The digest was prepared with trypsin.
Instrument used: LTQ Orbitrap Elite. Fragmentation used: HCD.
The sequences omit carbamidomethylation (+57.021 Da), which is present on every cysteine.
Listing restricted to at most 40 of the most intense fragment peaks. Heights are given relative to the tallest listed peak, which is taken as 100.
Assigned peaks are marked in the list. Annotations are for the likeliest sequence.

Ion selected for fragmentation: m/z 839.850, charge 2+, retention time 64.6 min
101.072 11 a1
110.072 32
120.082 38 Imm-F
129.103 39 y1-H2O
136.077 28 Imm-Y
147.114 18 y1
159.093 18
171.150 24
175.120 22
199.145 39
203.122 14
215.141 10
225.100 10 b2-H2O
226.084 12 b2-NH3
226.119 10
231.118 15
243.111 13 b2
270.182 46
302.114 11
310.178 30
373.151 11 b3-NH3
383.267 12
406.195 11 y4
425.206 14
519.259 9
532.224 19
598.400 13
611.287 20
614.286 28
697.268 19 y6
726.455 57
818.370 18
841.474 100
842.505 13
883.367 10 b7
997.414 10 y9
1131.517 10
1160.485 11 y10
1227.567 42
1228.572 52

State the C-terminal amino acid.
Lysine, K.

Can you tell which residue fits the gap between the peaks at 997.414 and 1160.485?
Spacing 163.071 -> tyrosine (Y), residue mass 163.063.

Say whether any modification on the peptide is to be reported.
None to report.

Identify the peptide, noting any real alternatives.
QNFEYNSVCMGSDK
Certainty: very high